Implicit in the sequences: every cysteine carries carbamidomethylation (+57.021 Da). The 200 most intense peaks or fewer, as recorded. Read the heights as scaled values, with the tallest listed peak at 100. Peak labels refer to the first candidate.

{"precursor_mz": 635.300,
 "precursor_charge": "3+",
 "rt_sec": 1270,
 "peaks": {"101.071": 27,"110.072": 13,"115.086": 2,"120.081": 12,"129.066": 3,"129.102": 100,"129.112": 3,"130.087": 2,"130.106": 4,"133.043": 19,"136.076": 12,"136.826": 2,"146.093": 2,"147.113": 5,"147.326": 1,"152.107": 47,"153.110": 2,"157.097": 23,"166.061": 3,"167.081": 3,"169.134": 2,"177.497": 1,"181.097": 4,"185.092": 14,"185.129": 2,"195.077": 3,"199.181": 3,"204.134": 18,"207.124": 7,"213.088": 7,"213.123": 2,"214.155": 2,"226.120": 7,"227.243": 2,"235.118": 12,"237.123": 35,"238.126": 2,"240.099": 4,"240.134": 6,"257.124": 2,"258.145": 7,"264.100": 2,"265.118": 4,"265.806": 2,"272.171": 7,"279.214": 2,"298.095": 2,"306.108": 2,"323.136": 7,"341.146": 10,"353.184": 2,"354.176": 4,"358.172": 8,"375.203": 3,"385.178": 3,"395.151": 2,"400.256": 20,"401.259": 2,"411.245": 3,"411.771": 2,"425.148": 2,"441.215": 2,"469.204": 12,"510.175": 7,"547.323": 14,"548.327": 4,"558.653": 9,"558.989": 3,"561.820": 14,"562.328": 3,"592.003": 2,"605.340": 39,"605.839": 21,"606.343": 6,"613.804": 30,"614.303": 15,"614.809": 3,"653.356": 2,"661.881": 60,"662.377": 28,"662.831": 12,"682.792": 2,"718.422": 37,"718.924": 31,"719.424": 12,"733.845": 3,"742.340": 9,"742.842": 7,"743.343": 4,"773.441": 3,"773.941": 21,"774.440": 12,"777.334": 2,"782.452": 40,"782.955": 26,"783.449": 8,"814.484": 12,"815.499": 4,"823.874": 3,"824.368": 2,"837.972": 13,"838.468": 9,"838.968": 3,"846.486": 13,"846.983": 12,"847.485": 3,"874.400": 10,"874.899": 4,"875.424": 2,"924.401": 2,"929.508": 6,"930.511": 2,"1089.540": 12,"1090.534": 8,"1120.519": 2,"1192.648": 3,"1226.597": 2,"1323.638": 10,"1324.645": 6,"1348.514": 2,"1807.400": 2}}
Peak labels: [(147.11, "y1"), (204.13, "y2"), (400.26, "y3"), (547.32, "y4"), (814.48, "y7"), (929.51, "y8"), (1089.54, "y9"), (1226.60, "y10"), (613.80, "y10 2+"), (742.34, "y12 2+"), (823.87, "y13 2+"), (874.40, "y14 2+"), (157.10, "b2"), (258.15, "b3"), (130.09, "y1-NH3"), (240.13, "b3-H2O"), (129.10, "a2"), (395.15, "int(CPH)"), (425.15, "int(TYC)"), (510.18, "int(PHCD)"), (110.07, "imm H"), (120.08, "imm F"), (133.04, "imm C(cam)"), (136.08, "imm Y"), (130.11, "a2 13C"), (401.26, "y3 13C"), (548.33, "y4 13C"), (614.30, "y10 2+ 13C"), (614.81, "y10 2+ 13C2"), (742.84, "y12 2+ 13C"), (743.34, "y12 2+ 13C2"), (874.90, "y14 2+ 13C"), (930.51, "y8 13C"), (1090.53, "y9 13C")]
Candidates:
  GVTYCPHCDGPLFK[Crotonyl]GK - 0.99
Chemical formula: C85H126N22O24S2
Theoretical neutral mass: 1902.8757 Da
Intensity explained: 34%
Bonds covered: 11 of 15
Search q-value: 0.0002
Protein match: Alkyl hydroperoxide reductase subunit F (ahpF, P35340)
Observed mass: 1902.878 Da

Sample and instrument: Origin (species): Escherichia coli. The proteins underwent trypsin digestion. Mass spectrometer Q Exactive, fragmentation HCD.